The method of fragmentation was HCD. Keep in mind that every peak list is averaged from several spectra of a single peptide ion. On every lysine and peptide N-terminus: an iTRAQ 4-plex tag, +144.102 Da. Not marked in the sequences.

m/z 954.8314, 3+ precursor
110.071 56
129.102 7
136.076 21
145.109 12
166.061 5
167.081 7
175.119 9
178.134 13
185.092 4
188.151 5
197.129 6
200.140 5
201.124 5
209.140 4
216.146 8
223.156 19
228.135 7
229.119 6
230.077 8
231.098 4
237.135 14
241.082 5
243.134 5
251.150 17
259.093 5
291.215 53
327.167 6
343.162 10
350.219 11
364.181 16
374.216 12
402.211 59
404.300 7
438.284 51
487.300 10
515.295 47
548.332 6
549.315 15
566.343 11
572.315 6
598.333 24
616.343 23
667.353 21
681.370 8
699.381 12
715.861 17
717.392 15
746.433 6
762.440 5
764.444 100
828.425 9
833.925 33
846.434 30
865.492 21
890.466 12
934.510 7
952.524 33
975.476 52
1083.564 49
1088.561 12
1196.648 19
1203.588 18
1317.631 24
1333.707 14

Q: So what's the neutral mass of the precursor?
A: M = (m/z − 1.00728) × 3 = 2861.472 Da.

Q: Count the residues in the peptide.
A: Number of residues: 23.

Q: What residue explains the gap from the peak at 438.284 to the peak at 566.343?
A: Difference 128.059, in line with glutamine (Q) (residue mass 128.059).

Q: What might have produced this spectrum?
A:
- AGELTTEEIDNIVHIMSTPTQFK [0.99]

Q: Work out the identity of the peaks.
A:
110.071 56 immonium H
129.102 7 ?
136.076 21 ?
145.109 12 intact tag
166.061 5 ?
167.081 7 ?
175.119 9 ?
178.134 13 ?
185.092 4 ?
188.151 5 a1
197.129 6 ?
200.140 5 int(NI-CO)
201.124 5 int(ID-CO)
209.140 4 int(VH-CO)
216.146 8 b1
223.156 19 int(HI-CO)
228.135 7 int(NI)
229.119 6 int(ID)
230.077 8 int(DN)
231.098 4 int(TE)
237.135 14 int(VH)
241.082 5 int(EE-H2O)
243.134 5 int(EL)
251.150 17 int(HI)
259.093 5 int(EE)
291.215 53 y1
327.167 6 int(PTQ)
343.162 10 int(IDN)
350.219 11 int(IVH)
364.181 16 ?
374.216 12 a3
402.211 59 b3
404.300 7 ?
438.284 51 y2
487.300 10 a4
515.295 47 b4
548.332 6 y3-H2O
549.315 15 y3-NH3
566.343 11 y3
572.315 6 ?
598.333 24 b5-H2O
616.343 23 b5
667.353 21 y10++
681.370 8 ?
699.381 12 b6-H2O
715.861 17 ?
717.392 15 b6
746.433 6 y5-H2O
762.440 5 ?
764.444 100 y5
828.425 9 b7-H2O
833.925 33 b14++
846.434 30 b7
865.492 21 y6
890.466 12 b15++
934.510 7 y7-H2O
952.524 33 y7
975.476 52 b8
1083.564 49 y8
1088.561 12 b9
1196.648 19 y9
1203.588 18 b10
1317.631 24 b11
1333.707 14 y10